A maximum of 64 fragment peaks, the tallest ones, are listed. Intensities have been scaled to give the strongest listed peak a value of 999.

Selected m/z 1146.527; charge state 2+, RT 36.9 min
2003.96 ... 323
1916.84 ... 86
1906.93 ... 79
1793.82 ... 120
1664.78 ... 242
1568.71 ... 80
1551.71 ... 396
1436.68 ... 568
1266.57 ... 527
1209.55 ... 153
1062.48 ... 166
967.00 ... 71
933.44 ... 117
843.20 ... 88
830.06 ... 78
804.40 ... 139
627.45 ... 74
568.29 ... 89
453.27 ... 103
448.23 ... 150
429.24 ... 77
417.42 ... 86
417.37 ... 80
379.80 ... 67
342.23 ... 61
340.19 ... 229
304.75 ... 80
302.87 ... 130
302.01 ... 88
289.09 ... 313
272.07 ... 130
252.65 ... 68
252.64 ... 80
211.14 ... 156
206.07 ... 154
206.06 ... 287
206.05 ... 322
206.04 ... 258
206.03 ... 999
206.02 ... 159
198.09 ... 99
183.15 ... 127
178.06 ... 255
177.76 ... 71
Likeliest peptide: C(+57.02)QPLELDGLGFEELQDLC(+57.02)R (confident, 99%)
Mods: carbamidomethylation on C1 and carbamidomethylation on C18 | Molecular formula: C97H154N26O34S2 | Share of listed intensity explained: 51% | Bonds covered: 12 of 18 | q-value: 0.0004 | Protein: Troponin I, cardiac muscle (Tnni3, P48787) | Protein's organism: Mus musculus
Peak annotations:
1436.68  y12
1266.57  y10
1551.71  y13
2003.96  y17
289.09  b2
1664.78  y14
340.19  PLE internal
1062.48  y8
211.14  PL internal
1209.55  y9
448.23  y3
804.40  y6
272.07  b2-NH3
183.15  PL-CO internal
1793.82  y15
933.44  y7
453.27  PLEL internal
568.29  PLELD internal
1906.93  y16

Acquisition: The origin of the sample is Mus musculus. The proteins had been digested by trypsin. Fragmentation: HCD; instrument: Q Exactive.